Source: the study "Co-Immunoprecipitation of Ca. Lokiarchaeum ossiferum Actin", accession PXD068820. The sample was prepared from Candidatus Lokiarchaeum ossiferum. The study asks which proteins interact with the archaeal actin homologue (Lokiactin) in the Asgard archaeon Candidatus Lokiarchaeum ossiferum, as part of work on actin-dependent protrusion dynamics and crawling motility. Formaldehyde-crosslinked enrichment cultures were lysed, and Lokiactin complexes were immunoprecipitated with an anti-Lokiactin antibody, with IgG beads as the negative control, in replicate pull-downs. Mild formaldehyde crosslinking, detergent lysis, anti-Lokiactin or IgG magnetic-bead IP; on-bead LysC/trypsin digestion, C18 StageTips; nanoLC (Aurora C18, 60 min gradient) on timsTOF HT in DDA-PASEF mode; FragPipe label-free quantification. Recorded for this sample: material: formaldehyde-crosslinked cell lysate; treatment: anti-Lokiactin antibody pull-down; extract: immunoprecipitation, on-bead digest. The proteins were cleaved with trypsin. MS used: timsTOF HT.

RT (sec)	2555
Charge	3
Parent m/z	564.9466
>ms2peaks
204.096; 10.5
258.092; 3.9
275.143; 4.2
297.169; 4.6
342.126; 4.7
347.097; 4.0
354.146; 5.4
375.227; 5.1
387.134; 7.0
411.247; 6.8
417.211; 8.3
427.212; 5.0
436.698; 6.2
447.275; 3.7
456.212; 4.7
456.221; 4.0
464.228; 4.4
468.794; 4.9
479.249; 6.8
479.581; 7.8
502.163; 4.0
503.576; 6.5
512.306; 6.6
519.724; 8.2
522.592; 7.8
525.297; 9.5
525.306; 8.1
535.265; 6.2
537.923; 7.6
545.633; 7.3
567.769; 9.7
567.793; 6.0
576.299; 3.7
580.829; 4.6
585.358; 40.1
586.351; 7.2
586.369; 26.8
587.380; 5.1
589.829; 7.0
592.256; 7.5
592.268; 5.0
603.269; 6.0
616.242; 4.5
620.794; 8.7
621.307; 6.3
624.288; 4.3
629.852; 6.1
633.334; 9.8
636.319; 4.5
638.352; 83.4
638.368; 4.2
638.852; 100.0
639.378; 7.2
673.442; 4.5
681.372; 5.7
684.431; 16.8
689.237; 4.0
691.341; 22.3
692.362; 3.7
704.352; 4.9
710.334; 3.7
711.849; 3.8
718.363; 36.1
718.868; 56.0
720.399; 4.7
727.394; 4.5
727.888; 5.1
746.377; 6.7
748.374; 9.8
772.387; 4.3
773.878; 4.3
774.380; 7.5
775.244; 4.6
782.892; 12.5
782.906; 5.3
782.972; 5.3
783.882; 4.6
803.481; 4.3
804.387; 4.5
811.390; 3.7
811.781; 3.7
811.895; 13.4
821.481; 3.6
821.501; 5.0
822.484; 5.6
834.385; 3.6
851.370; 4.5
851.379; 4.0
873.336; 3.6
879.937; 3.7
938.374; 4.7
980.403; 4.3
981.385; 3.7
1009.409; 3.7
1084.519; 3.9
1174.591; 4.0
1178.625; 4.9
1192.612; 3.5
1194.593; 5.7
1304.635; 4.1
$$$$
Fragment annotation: 375.23 (y(3)) | 387.13 (int. EC(+57.02)P) | 411.25 (y(7)++) | 447.28 (int. LHVP) | 479.25 (y(12)+++) | 479.58 (y(12)+++ isotope) | 502.16 (int. C(+57.02)PED) | 525.31 (y(9)++) | 580.83 (y(10)-H2O++) | 585.36 (y(5)) | 589.83 (y(10)++) | 603.27 (b(11)++) | 638.35 (y(11)++) | 638.85 (y(11)++ isotope) | 684.43 (y(6)) | 691.34 (int. PEDLHV) | 718.36 (y(12)++) | 718.87 (y(12)++ isotope) | 773.88 (b(14)++) | 774.38 (y(13)-NH3++) | 782.89 (y(13)++) | 803.48 (y(7)-H2O) | 811.39 (y(14)++) | 821.48 (y(7)) | 1009.41 (b(9)) | 1178.63 (y(10))
Interpretation: AGEC(+57.02)PEDLHVPIIDK [99%]
Modified residues: carbamidomethylation on C4 | Theoretical neutral mass: 1691.8189 Da | Mass error: -0.5 ppm | Bonds covered: 12 of 14 | Protein: Isoleucine--tRNA ligase (NEF87_004628, A0ABY6HXU0) | Neutral mass: 1691.818 Da | Residues whose order the peaks leave open: D7-L8, I13-D14